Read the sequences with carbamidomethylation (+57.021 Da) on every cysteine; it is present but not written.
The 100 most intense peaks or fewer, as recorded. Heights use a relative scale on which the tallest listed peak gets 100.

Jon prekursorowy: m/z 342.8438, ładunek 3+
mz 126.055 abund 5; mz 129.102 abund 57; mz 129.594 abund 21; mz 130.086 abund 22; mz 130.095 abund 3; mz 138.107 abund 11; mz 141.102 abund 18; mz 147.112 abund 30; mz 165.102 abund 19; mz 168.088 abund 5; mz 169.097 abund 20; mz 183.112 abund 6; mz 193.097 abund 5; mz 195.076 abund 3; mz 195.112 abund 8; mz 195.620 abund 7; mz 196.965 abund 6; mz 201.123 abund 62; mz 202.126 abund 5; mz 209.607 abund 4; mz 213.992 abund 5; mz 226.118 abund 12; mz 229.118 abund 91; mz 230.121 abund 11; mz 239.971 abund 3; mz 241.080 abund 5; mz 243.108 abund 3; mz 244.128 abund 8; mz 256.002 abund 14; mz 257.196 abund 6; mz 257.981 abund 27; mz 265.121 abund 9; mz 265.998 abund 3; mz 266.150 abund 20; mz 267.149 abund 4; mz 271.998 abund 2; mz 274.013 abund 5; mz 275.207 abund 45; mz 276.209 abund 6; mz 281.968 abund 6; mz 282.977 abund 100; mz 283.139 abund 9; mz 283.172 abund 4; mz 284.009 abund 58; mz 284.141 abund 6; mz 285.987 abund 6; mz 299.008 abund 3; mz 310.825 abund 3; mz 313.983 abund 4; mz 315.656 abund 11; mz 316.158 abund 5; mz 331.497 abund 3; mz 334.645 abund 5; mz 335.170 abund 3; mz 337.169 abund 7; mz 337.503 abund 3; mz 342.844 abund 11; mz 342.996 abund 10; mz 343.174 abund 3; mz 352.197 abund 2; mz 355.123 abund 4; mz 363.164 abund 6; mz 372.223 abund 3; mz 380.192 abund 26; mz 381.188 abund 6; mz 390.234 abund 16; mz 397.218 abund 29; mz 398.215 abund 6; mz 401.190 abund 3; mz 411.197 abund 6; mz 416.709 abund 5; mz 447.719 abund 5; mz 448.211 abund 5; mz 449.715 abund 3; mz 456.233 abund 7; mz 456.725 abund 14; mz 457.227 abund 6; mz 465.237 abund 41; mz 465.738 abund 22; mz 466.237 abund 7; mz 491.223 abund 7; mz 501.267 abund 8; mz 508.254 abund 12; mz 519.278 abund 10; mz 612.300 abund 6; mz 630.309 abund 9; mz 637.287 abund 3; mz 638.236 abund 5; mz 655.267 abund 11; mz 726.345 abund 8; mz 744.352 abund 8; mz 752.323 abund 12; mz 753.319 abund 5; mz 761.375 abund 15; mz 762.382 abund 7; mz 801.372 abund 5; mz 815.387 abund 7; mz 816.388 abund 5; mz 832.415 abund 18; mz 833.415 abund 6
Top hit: PPANQEDKK [99%]
Modified residues: none
Elemental formula: C43H71N13O16
Precursor mass error: -4.5 ppm
Matched intensity: 48%
Bond coverage: 8 of 8
Source protein: Nucleoplasmin-2 (NPM2, Q86SE8)
Residues: 66-74
Neutral mass: 1025.510 Da
Residues whose order the peaks leave open: none
Interpreted peaks: 147.112 (y1); 275.207 (y2); 138.107 (y2++); 390.234 (y3); 195.620 (y3++); 519.278 (y4); 761.375 (y6); 381.188 (y6++); 832.415 (y7); 416.709 (y7++); 465.237 (y8++); 195.112 (b2); 266.150 (b3); 380.192 (b4); 508.254 (b5); 637.287 (b6); 752.323 (b7); 129.102 (y1-H2O); 130.086 (y1-NH3); 257.196 (y2-H2O); 129.594 (y2-NH3++); 372.223 (y3-H2O); 501.267 (y4-H2O); 630.309 (y5-NH3); 315.656 (y5-NH3++); 744.352 (y6-NH3); 815.387 (y7-NH3); 456.233 (y8-H2O++); 456.725 (y8-NH3++); 363.164 (b4-NH3); 491.223 (b5-NH3); 352.197 (a4); 337.169 (prec-NH3+++); 342.844 (prec+++); 283.139 (internal PAN); 411.197 (internal PANQ); 655.267 (internal PANQED); 130.095 (y2-NH3++ M+1); 276.209 (y2 M+1); 316.158 (y5-NH3++ M+1); 337.503 (prec-NH3+++ M+1); 457.227 (y8-NH3++ M+1); 465.738 (y8++ M+1); 466.237 (y8++ M+2); 753.319 (b7 M+1); 762.382 (y6 M+1); 816.388 (y7-NH3 M+1); 833.415 (y7 M+1)

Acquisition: The sample analysed here came from Homo sapiens. Fragmentation was done with HCD.